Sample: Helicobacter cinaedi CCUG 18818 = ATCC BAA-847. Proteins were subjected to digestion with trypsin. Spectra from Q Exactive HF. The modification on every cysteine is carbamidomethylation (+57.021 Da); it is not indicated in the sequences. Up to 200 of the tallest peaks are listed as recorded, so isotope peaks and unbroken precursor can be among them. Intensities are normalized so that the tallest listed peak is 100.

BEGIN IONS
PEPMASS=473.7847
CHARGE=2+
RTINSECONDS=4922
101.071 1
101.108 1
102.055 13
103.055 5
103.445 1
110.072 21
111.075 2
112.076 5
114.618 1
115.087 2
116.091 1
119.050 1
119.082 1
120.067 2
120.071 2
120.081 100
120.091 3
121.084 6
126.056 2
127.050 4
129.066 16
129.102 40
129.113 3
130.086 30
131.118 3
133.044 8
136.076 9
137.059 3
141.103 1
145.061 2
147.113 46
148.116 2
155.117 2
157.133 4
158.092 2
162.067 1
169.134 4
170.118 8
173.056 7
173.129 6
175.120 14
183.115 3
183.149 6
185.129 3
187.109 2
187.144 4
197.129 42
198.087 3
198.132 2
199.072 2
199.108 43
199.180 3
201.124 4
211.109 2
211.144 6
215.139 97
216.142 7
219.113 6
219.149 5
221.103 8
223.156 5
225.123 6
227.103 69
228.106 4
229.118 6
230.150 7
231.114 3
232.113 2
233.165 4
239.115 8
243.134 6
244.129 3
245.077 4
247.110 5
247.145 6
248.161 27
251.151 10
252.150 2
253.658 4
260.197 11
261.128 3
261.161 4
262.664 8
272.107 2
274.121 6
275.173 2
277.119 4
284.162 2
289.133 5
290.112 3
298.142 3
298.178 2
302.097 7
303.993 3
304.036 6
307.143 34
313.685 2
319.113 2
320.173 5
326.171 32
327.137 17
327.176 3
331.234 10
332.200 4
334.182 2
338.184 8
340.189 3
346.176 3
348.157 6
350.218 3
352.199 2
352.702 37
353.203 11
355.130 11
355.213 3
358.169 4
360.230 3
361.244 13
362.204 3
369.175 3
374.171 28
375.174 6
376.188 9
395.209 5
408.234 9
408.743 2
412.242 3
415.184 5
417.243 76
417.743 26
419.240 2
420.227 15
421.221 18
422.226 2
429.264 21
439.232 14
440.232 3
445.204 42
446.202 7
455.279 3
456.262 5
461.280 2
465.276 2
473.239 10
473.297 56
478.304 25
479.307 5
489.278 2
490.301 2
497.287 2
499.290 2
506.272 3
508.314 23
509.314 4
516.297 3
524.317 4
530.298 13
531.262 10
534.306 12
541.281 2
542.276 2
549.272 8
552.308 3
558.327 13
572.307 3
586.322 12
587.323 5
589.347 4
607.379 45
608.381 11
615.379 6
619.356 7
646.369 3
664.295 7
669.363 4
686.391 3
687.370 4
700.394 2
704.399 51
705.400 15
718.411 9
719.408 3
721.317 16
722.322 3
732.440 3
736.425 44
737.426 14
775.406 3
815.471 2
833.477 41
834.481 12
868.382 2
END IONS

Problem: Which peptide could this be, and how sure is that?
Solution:
1. LPEYIAIK (confidence 99%)

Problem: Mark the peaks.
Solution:
147.113	y1
260.197	y2
331.234	y3
607.379	y5
736.425	y6
833.477	y7
417.243	y7 2+
211.144	b2
340.189	b3
687.370	b6
129.102	y1-H2O
130.086	y1-NH3
718.411	y6-H2O
815.471	y7-H2O
408.234	y7-H2O 2+
669.363	b6-H2O
183.149	a2
465.276	prec-NH3 2+
101.108	Imm-K
102.055	Imm-E
136.076	Imm-Y
148.116	y1 isotope
417.743	y7 2+ isotope
608.381	y5 isotope
737.426	y6 isotope
834.481	y7 isotope
Probable second peptide in the scan: SLHTLFGDELCK/3 at m/z 473.90, with b2 201.124, y2 307.143, b3 338.184, y3 420.227, b4 439.232, y4 549.272, y5 664.295, y6 721.317, y7 868.382